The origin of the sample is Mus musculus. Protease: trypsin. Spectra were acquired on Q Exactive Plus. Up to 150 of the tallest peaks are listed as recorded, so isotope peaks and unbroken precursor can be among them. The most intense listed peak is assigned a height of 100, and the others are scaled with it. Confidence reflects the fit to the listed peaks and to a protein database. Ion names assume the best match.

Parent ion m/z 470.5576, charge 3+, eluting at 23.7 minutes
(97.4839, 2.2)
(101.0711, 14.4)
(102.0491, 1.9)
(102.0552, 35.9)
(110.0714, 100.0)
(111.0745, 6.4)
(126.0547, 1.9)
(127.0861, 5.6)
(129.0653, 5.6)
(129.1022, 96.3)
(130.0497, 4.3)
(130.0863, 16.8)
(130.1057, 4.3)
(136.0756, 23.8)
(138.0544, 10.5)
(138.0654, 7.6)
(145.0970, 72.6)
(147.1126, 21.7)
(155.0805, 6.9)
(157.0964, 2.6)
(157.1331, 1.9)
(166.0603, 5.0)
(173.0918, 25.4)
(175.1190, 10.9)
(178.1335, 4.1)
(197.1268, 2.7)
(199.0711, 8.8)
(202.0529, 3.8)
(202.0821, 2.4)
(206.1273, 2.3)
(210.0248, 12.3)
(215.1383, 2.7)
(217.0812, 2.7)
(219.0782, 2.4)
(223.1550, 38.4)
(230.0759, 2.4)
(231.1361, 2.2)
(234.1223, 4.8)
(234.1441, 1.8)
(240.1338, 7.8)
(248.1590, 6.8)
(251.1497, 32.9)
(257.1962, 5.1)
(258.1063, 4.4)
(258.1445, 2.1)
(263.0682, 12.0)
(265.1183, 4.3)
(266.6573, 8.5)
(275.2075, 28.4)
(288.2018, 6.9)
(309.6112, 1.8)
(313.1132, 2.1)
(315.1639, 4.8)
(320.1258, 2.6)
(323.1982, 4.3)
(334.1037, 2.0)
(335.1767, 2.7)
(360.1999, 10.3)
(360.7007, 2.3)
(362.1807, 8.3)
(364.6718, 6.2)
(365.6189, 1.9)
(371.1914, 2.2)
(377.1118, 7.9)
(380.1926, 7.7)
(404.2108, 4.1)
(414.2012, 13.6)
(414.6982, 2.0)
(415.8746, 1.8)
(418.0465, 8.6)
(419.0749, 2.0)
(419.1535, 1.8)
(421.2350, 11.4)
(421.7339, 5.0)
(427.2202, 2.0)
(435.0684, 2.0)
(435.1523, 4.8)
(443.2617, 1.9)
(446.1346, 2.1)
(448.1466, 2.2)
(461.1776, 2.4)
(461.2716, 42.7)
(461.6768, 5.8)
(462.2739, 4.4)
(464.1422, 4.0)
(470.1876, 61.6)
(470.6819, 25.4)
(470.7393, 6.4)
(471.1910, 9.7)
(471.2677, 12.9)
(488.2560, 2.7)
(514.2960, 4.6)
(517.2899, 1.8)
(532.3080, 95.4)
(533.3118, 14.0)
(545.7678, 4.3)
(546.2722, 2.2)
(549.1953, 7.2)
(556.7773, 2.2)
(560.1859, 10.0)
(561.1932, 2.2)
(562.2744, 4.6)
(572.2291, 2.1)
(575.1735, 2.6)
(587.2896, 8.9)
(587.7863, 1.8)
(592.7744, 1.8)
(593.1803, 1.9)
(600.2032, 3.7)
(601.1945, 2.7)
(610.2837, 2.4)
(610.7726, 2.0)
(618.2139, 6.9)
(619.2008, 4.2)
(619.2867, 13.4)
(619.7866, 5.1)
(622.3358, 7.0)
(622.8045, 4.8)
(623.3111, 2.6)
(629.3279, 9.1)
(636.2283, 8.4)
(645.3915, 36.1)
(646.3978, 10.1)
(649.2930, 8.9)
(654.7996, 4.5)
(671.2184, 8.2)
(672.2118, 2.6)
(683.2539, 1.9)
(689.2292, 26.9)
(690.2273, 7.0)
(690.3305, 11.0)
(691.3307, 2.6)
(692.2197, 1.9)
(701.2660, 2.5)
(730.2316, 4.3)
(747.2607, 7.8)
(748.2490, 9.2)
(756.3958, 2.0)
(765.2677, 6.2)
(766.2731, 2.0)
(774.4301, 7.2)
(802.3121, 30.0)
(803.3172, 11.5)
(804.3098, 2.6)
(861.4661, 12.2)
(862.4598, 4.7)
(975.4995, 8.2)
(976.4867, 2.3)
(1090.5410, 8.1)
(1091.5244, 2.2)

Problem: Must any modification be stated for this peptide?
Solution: Yes - oxidation on M3.

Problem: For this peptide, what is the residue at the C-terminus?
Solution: K, lysine.

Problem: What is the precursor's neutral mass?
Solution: (m/z − 1.00728) × 3 = 1408.651 Da.

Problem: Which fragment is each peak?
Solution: 147.1126 y1, 275.2075 y2, 461.2716 y4, 231.1361 y4^2, 532.3080 y5, 266.6573 y5^2, 645.3915 y6, 323.1982 y6^2, 774.4301 y7, 861.4661 y8, 975.4995 y9, 488.2560 y9^2, 1090.5410 y10, 545.7678 y10^2, 619.2867 y11^2, 654.7996 y12^2, 173.0918 b2, 320.1258 b3, 435.1523 b4, 549.1953 b5, 636.2283 b6, 765.2677 b7, 129.1022 y1-H2O, 130.0863 y1-NH3, 257.1962 y2-H2O, 443.2617 y4-H2O, 514.2960 y5-H2O, 258.1445 y5-NH3^2, 587.2896 y11-CH4SO^2, 610.2837 y11-H2O^2, 610.7726 y11-NH3^2, 622.8045 y12-CH4SO^2, 155.0805 b2-H2O, 572.2291 b6-CH4SO, 618.2139 b6-H2O, 619.2008 b6-NH3, 701.2660 b7-CH4SO, 747.2607 b7-H2O, 748.2490 b7-NH3, 145.0970 a2, 258.1063 int. AGE, 315.1639 int. GEK, 334.1037 int. AM[+15.9949]D, 371.1914 int. EIAG, 377.1118 int. M[+15.9949]DN, 448.1466 int. AM[+15.9949]DN, 464.1422 int. M[+15.9949]DNS, 102.0552 imm(E), 130.1057 y1-H2O iso1, 462.2739 y4 iso1, 533.3118 y5 iso1, 546.2722 y10^2 iso1, 587.7863 y11-CH4SO^2 iso1, 619.7866 y11^2 iso1, 623.3111 y12-CH4SO^2 iso1, 646.3978 y6 iso1, 766.2731 b7 iso1

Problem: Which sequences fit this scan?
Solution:
* TAM[+15.9949]DNSEIAGEKK: 0.99

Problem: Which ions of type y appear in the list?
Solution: y1, y2, y4, y5, y6, y7, y8, y9, y10, y11 and y12.

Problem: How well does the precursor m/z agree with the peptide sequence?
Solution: By calculation the m/z is 470.5574, which means an error of +0.4 ppm.

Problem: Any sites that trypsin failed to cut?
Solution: Yes: after K12 (1 in all).